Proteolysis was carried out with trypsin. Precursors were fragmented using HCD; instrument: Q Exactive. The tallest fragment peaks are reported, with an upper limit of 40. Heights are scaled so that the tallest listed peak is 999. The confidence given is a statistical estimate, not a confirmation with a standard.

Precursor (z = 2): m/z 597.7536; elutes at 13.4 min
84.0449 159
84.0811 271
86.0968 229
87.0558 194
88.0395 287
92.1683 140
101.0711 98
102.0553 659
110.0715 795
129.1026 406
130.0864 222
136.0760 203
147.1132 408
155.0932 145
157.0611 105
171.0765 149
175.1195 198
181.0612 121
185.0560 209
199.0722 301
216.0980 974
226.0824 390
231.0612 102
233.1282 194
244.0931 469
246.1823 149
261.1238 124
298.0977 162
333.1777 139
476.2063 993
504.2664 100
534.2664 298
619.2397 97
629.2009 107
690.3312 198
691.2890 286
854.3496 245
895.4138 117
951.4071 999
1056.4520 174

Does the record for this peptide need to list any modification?
None to report.

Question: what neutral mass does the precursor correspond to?
Neutral mass = 2 × (m/z − 1.00728) = 1193.493 Da.

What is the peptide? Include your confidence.
NEPYENDGEK (99%)

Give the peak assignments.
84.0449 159 imm. E-H2O
84.0811 271 imm. K-NH3
86.0968 229 none
87.0558 194 a1
88.0395 287 imm. D
92.1683 140 none
101.0711 98 none
102.0553 659 imm. E
110.0715 795 none
129.1026 406 y1-H2O
130.0864 222 y1-NH3
136.0760 203 imm. Y
147.1132 408 y1
155.0932 145 none
157.0611 105 none
171.0765 149 none
175.1195 198 none
181.0612 121 none
185.0560 209 none
199.0722 301 none
216.0980 974 a2
226.0824 390 b2-H2O
231.0612 102 none
233.1282 194 internal PY-CO
244.0931 469 b2
246.1823 149 none
261.1238 124 internal PY
298.0977 162 none
333.1777 139 y3
476.2063 993 y8++
504.2664 100 none
534.2664 298 none
619.2397 97 internal PYEND
629.2009 107 none
690.3312 198 none
691.2890 286 y6
854.3496 245 y7
895.4138 117 none
951.4071 999 y8
1056.4520 174 none

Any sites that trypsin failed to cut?
No, none.